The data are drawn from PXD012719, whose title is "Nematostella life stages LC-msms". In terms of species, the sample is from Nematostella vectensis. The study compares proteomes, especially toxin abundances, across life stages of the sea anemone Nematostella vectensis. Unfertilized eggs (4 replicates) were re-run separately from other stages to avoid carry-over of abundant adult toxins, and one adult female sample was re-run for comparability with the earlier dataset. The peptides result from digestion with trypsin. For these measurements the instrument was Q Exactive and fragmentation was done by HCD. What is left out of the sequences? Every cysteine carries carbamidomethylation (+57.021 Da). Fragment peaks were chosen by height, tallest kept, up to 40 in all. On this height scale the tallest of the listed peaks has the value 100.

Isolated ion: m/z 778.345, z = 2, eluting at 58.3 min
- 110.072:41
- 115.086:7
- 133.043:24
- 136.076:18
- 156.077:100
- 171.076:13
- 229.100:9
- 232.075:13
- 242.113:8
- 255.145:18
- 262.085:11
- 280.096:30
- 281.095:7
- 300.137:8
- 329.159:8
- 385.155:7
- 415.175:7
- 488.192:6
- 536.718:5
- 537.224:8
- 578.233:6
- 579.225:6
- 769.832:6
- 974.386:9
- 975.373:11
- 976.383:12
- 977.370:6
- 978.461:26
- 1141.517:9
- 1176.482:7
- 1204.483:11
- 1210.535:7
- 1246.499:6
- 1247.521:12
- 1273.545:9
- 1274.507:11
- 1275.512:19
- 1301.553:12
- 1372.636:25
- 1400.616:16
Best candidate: RTFLGSNSDYCVH (prob. 55%)
Observed mass: 1554.675 Da
Marked peaks: 110.07 is immonium H, 133.04 is immonium C(cam), 136.08 is immonium Y, 156.08 is y1, 255.15 is y2, 415.18 is y3, 578.23 is y4, 769.83 is prec-17^2, 978.46 is b9, 1141.52 is b10, 1301.55 is b11, 1372.64 is a12, 1400.62 is b12